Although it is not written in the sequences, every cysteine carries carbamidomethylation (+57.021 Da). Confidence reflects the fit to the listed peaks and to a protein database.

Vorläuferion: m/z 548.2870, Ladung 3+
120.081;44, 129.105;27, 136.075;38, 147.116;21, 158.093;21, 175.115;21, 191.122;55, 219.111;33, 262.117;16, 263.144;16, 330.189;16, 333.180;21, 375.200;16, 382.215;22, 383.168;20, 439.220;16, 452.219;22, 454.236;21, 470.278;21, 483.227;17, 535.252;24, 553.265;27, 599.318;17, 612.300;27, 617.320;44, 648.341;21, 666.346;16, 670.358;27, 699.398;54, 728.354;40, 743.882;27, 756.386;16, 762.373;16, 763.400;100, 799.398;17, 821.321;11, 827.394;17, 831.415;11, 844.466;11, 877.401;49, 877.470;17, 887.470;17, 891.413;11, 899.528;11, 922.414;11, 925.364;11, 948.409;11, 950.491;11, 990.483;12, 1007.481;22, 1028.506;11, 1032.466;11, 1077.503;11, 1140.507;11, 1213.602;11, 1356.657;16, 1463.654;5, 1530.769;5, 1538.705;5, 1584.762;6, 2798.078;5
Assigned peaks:
617.320,y5
728.354,b6
743.882,y13^2
670.358,b12^2
158.093,y1-NH3
470.278,b4
799.398,b7
599.318,b5
375.200,y3
1356.657,y12-NH3
844.466,y7
Ranking:
1. RLAEEEAARLEAER (99%)
Mods: none | Elemental formula: C67H115N23O25 | Calculated monoisotopic mass: 1641.8434 Da | Mass error: -2.6 ppm | Intensity explained: 20% | Bonds covered: 8 of 13 | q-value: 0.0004 | Precursor neutral mass: 1641.839 Da

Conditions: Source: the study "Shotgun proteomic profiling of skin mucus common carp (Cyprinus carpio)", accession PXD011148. Sample organism: Cyprinus carpio. Experimental condition: material: skin mucus; treatment: Ichthyophthirius multifiliis exposure by cohabitation; time: 1 day post-exposure; group: exposed 1 day. Proteins were subjected to digestion with trypsin. Instrument = TripleTOF 5600.